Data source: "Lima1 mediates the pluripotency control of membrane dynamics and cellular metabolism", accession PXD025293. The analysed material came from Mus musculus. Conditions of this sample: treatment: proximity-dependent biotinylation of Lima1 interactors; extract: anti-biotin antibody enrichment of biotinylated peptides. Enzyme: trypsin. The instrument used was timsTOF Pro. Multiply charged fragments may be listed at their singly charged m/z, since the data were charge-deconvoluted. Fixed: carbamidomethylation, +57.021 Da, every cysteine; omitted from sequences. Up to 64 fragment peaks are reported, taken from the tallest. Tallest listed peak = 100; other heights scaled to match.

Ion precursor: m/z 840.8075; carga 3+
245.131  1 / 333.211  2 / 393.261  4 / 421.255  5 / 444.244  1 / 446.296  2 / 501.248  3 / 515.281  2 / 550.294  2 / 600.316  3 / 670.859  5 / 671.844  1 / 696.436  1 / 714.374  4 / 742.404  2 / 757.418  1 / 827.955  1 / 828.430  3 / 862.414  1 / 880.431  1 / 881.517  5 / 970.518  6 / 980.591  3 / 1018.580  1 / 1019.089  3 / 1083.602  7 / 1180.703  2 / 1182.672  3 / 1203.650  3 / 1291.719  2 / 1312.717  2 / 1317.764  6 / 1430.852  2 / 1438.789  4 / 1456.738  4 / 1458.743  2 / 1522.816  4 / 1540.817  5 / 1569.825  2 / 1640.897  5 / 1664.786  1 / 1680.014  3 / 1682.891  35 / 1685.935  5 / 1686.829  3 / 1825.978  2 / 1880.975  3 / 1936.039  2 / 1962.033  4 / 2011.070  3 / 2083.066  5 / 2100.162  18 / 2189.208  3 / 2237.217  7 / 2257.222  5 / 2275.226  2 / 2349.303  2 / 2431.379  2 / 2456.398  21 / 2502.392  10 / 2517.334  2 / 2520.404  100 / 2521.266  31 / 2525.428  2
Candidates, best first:
  GLLHPQM(ox)SPLLHSLVGQHILSVK | 0.95
Molecular formula: C114H190N32O30S | Calculated monoisotopic mass: 2519.4046 Da | Mass error: -1.6 ppm | Bonds covered: 14 of 22 | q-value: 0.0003 | Precursor neutral mass: 2519.401 Da | Order not fixed by the main ion series: G1-L3, P5-S8, P9-L10, G16-Q17, V22-K23
Marked peaks:
| m/z | ion |
|---|---|
| 333.211 | y3 |
| 393.261 | a4 |
| 421.255 | b4 |
| 446.296 | y4 |
| 670.859 | b12++ |
| 696.436 | y6 |
| 714.374 | b13++ |
| 862.414 | b8-H2O |
| 880.431 | b8 |
| 881.517 | y8 |
| 980.591 | y9 |
| 1180.703 | y11 |
| 1203.650 | b11 |
| 1317.764 | y12 |
| 1430.852 | y13 |
| 1522.816 | b14-H2O |
| 1540.817 | b14 |
| 1962.033 | b18 |
| 2100.162 | y19 |
| 2237.217 | y20 |
| 2257.222 | b21-H2O |
| 2275.226 | b21 |
| 2520.404 | parent |